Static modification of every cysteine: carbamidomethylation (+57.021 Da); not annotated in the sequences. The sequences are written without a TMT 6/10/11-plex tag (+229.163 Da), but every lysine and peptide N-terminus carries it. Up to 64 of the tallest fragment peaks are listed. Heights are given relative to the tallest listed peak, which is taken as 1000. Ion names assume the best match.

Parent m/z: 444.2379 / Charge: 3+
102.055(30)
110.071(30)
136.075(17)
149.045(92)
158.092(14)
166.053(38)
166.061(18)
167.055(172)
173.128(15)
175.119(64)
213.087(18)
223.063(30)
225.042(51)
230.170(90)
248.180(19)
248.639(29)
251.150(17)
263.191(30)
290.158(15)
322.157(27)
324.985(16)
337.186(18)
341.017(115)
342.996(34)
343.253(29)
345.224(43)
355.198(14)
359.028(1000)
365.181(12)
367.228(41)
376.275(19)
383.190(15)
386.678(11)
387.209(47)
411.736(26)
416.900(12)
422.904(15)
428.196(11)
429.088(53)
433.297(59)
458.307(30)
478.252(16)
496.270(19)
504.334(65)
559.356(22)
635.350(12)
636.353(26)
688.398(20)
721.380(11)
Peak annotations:
- 175.119: y1+
- 345.224: y3+
- 458.307: y4+
- 559.356: y5+
- 688.398: y6+
- 367.228: b1+
- 496.270: b2+
- 248.639: b2++
- 322.157: b3++
- 386.678: b4++
- 158.092: y1-NH3+
- 428.196: b5-H2O++
- 422.904: p-CH4SO+++
- 102.055: E immonium
- 110.071: H immonium
- 230.170: cleaved tag
Hits: {"HEM[Oxidation]ETLGLR": "highly likely, 90%"}
Elemental formula: C53[13C]4H96N15[15N]O18S | Theoretical neutral mass: 1329.6914 Da | Precursor mass error: +0.4 ppm | Explained intensity: 19% | Cleavages seen: 7 of 8 | Protein: 3'-5' exonuclease domain-containing protein 2 (DQK91_07355, A0A6P1ZJN1) | Species: Oceanidesulfovibrio marinus | Measured neutral mass: 1329.692 Da | Order not shown by the fragments: G7-L8

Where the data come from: The origin of the sample is Oceanidesulfovibrio marinus. Sample conditions: run type: fraction series; strain: CS1; material: cells. Protein cleavage by trypsin. Fragmentation was carried out by HCD, with Q Exactive Plus as the instrument.